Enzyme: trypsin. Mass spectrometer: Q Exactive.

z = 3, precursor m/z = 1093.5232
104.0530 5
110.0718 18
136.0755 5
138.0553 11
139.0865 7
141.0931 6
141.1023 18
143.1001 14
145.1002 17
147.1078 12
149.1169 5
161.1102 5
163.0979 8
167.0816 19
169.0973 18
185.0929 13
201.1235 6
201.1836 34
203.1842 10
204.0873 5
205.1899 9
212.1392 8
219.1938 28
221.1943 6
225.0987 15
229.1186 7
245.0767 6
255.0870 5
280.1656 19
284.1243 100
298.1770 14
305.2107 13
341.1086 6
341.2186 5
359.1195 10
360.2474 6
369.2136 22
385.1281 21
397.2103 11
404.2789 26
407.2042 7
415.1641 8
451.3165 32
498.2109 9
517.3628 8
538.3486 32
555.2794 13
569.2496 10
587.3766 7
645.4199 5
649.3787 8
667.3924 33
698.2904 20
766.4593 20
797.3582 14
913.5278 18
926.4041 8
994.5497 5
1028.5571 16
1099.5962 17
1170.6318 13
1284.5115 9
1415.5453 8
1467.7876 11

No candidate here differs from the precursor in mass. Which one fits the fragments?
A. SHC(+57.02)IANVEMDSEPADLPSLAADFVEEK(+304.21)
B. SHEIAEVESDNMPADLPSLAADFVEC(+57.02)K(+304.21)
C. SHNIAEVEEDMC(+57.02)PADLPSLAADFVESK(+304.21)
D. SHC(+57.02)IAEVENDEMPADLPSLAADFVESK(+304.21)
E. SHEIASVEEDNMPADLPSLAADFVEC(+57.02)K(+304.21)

Answer D: SHC(+57.02)IAEVENDEMPADLPSLAADFVESK(+304.21). Ion matches (b and y): 5 for A, 2 for B, 11 for C, 18 for D and 2 for E.

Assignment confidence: 0.99
Peak assignments: 104.0530 (immonium M), 110.0718 (immonium H), 225.0987 (b2), 280.1656 (internal-LPS-H2O), 284.1243 (internal-PAD), 298.1770 (internal-LPS), 305.2107 (tag ion), 341.1086 (internal-END-H2O), 359.1195 (internal-END), 369.2136 (internal-PSLA), 385.1281 (b3), 397.2103 (internal-PADL), 415.1641 (internal-MPAD), 451.3165 (y1), 498.2109 (b4), 538.3486 (y2), 555.2794 (internal-PSLAAD), 569.2496 (b5), 649.3787 (y3-H2O), 667.3924 (y3), 698.2904 (b6), 766.4593 (y4), 797.3582 (b7), 913.5278 (y5), 926.4041 (b8), 1028.5571 (y6), 1099.5962 (y7), 1170.6318 (y8), 1284.5115 (b11), 1415.5453 (b12), 1467.7876 (y11)